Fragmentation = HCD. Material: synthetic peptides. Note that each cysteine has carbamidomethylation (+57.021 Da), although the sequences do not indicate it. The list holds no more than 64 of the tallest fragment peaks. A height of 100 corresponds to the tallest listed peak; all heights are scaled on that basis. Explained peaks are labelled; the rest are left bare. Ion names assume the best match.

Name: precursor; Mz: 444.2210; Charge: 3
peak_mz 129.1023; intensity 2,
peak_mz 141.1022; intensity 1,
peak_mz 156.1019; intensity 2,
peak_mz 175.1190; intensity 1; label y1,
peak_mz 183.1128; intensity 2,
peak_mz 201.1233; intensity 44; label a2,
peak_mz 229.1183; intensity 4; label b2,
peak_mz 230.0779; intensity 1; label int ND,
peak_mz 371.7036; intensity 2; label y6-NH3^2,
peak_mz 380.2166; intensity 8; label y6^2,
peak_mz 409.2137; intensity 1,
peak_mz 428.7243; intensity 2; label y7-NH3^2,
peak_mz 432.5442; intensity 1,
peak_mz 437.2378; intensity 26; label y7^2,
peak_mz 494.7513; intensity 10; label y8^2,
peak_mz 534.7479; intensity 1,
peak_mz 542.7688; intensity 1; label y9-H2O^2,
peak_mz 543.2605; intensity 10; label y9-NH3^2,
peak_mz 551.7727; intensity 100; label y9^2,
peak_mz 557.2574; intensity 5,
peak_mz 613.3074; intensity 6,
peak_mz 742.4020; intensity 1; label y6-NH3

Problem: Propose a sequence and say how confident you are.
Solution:
1. DINDNPPRFSR, 99%

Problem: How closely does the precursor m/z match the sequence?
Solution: The mass error is -1.0 ppm, as the calculated m/z is 444.2215.